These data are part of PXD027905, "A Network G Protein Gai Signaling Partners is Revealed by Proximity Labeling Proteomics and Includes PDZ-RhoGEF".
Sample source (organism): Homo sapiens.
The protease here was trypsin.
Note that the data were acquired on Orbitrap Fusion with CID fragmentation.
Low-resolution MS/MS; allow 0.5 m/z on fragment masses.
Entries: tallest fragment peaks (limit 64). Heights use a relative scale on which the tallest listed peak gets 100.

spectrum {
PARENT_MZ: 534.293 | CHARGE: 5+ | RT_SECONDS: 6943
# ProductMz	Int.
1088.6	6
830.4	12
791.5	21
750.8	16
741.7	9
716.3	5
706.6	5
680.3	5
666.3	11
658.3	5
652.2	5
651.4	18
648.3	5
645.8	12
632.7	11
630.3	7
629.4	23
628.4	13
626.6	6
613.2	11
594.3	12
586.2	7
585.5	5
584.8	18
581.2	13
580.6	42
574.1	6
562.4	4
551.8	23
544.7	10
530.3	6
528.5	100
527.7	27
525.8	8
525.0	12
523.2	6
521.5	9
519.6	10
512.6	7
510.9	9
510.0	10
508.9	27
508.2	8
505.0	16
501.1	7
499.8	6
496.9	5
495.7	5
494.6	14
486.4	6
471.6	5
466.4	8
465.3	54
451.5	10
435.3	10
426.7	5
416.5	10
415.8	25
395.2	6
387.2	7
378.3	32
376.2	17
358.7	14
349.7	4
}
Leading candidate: [TMT6plex]-GGADVSGGVSAPDISLGEGHLSVK[TMT6plex] (confidence 0.99)
Modifications: a TMT 6/10/11-plex tag on the N-terminus and a TMT 6/10/11-plex tag on K24
Chemical formula: C109[13C]8H193N29[15N]2O39
Matched intensity: 37%
Bonds covered: 12 of 23
Protein: Neuroblast differentiation-associated protein AHNAK (AHNAK, Q09666)
Location: 5568-5591
Residues the ladder does not order: G1-D4, S10-I14, G17-E18, G19-L21, S22-V23
Fragment ions: [(376.2, "y1"), (562.4, "y3"), (435.3, "y6^2"), (528.5, "y8^2"), (628.4, "y10^2"), (580.6, "y15^3"), (632.7, "y17^3"), (530.3, "b4"), (629.4, "b5"), (716.3, "b6"), (830.4, "b8"), (465.3, "b9^2"), (750.8, "b15^2"), (630.3, "b5 M+1")]